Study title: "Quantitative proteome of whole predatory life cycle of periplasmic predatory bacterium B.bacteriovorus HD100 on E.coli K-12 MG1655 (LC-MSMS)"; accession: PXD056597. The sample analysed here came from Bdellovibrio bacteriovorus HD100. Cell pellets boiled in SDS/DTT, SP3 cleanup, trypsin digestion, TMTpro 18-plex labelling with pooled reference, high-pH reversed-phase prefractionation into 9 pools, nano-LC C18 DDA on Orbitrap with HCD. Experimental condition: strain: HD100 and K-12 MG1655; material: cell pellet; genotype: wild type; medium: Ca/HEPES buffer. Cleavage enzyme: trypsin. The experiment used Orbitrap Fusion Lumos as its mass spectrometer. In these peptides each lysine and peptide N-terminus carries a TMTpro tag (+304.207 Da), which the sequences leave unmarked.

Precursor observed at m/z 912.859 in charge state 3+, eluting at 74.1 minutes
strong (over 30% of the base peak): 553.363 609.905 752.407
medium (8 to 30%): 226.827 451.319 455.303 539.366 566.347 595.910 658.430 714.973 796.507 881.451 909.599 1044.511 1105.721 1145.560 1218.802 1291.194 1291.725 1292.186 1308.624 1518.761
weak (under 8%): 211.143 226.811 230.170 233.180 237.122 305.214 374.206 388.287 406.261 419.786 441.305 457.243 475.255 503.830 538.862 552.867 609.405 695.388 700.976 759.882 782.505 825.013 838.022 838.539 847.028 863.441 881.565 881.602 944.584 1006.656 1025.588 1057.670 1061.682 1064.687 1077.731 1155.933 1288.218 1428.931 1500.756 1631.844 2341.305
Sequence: TKAPVLPIYTYEGEDK
Conf.: 0.99
PTMs: only the fixed ones | Formula: C108[13C]21H205N21[15N]6O36 | Explained intensity: 74% | Backbone bonds with an ion: 15 of 15 | Observed mass: 2735.555 Da
Ions assigned:
211.14 → int(LP)
305.21 → cleaved tag
374.21 → int(PIY)
406.26 → b1
419.79 → b2++
451.32 → y1
455.30 → b3++
475.26 → int(PIYT)
503.83 → b4++
553.36 → b5++
566.35 → y2
609.91 → b6++
658.43 → b7++
695.39 → y3
714.97 → b8++
752.41 → y4
759.88 → y10++
796.51 → b9++
838.02 → b10-H2O++
847.03 → b10++
863.44 → y5-H2O
881.45 → y5
881.60 → a3
909.60 → b3
1006.66 → b4
1044.51 → y6
1077.73 → a5
1105.72 → b5
1145.56 → y7
1218.80 → b6
1308.62 → y8
1428.93 → b8
1500.76 → y10-H2O
1518.76 → y10
1631.84 → y11